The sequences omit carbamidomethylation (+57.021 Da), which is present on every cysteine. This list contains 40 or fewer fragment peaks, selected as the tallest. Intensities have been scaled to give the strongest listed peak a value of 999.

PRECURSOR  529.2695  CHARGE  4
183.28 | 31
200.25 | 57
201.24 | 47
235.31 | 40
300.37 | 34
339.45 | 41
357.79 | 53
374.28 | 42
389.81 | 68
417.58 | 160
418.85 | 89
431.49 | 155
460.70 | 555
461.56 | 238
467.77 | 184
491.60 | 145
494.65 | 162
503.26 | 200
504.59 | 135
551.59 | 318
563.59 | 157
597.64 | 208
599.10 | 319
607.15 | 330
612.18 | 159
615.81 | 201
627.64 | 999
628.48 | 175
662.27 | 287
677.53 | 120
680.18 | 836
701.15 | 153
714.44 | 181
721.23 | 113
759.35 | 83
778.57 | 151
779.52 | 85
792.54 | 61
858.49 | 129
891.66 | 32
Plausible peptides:
  LRAEEDFGAVPHSFVFHR 90%
PTMs: none
Chemical formula: C97H140N28O26
Explained intensity: 34%
Protein match: Peter pan homolog (LOC107051197, A0A8V0X785)
Neutral mass: 2113.049 Da
Order not fixed by the main ion series: L1-R2, A3-E5, V10-H12, S13-R18
Annotation:
300.37,b5^2+
357.79,b6^2+
418.85,y11^3+
431.49,b7^2+
467.77,y12^3+
563.59,y9^2+
599.10,y10^2+
615.81,y16^3+
627.64,y11^2+
701.15,y12^2+
714.44,b6
792.54,y6

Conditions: The sample was taken from Gallus gallus. The study uses SILAC-based quantitative proteomics to characterise the protein composition of the mitotic chromosome scaffold in chicken cells. Heavy-labelled (Arg10/Lys8) and light samples are mixed and measured together, so each run holds several conditions. Cleavage enzyme: trypsin. Tandem mass spectra were obtained on LTQ Orbitrap Velos. Fragments were measured at unit resolution, so match them within 0.5 m/z.